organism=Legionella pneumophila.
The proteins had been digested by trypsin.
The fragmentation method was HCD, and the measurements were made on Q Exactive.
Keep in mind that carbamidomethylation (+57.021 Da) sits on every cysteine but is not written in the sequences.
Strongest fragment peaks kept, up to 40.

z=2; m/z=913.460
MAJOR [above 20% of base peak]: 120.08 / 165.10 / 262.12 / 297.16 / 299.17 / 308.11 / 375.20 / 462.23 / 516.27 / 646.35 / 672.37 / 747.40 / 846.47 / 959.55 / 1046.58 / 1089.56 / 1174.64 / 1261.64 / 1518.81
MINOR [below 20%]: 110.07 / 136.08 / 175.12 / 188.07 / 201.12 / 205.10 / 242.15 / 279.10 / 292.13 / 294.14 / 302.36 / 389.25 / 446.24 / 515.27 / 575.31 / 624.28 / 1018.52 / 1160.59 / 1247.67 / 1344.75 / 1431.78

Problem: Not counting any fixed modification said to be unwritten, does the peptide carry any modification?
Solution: Nope.

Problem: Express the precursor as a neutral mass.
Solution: 1824.905 Da, which is the difference m/z − 1.00728 multiplied by 2.

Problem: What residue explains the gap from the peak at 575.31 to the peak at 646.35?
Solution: Observed 71.04, residue mass 71.04, matched to alanine (A).

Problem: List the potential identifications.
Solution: FCSSGIQSIVTAADTIR, probability 0.99

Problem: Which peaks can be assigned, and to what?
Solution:
y1	175.12
y3	389.25
y5	575.31
y6	646.35
y7	747.40
y8	846.47
y9	959.55
y10	1046.58
y11	1174.64
y13	1344.75
y14	1431.78
y15	1518.81
b2	308.11
int SI	201.12
int IQ	242.15
int GIQ	299.17
immonium F	120.08

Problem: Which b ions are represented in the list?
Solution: b2.

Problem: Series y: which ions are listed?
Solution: y1, y3, y5, y6, y7, y8, y9, y10, y11, y13, y14 and y15.

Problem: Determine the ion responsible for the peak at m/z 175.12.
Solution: m/z 175.12 represents y1, namely the last residue (R), charge 1+.